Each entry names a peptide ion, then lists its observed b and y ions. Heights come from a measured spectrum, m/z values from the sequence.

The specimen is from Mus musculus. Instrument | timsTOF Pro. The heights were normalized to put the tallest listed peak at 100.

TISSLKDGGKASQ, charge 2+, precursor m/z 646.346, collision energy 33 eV
305.146 94 y3+
490.262 74 y5+
502.287 64 b5+
547.283 60 y6+
662.310 88 y7+
745.409 100 b7+
790.405 36 y8+
903.489 61 y9+
987.547 42 b10+
990.521 69 y10+
1058.584 12 b11+
1077.553 70 y11+

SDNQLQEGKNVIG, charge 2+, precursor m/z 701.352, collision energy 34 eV
445.168 79 b4+
530.330 85 y5+
558.252 72 b5+
587.351 87 y6+
686.310 99 b6+
716.394 29 y7+
815.353 71 b7+
844.452 13 y8+
1000.469 100 b9+

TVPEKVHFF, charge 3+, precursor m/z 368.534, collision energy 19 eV
313.155 25 y2+
450.214 38 y3+
452.240 83 y7++
469.758 86 b8++
501.774 100 y8++
549.282 33 y4+
677.377 43 y5+
806.420 27 y6+
903.472 24 y7+

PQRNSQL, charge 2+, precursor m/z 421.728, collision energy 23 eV
347.193 25 y3+
382.220 29 b3+
461.235 42 y4+
496.263 32 b4+
583.295 57 b5+
617.337 67 y5+
711.353 68 b6+
745.395 100 y6+